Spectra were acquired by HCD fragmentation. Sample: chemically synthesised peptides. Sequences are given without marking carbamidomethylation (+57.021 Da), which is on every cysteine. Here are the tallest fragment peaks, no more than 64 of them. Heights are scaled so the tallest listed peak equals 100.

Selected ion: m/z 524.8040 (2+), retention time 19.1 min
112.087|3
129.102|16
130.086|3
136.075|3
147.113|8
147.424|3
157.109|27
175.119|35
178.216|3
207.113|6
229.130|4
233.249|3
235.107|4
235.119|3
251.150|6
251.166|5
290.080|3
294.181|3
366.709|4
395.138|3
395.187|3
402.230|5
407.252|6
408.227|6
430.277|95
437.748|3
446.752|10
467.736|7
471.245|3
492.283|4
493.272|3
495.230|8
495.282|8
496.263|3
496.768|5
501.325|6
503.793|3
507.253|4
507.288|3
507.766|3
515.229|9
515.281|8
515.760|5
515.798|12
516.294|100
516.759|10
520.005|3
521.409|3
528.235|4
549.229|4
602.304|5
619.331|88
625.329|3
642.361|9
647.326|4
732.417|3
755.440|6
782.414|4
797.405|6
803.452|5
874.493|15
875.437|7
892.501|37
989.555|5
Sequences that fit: {"RHLPDLAAR": 0.99}
Error: -0.3 ppm; Backbone bonds with an ion: 7 of 8; Measured neutral mass: 1047.593 Da; Order taken from the database: P4-D5
Peak labels: {"516.294": "p-17^2", "430.277": "y4", "619.331": "b5", "892.501": "y8", "175.119": "y1", "157.109": "y1-18", "874.493": "b8", "515.798": "p-18^2", "446.752": "y8^2", "642.361": "y6", "755.440": "y7", "407.252": "b3", "251.150": "int. HL", "803.452": "b7", "602.304": "b5-17", "402.230": "b7^2", "366.709": "b6^2", "229.130": "y2-17", "732.417": "b6", "437.748": "b8^2", "112.087": "imm(R-17)", "625.329": "y6-17"}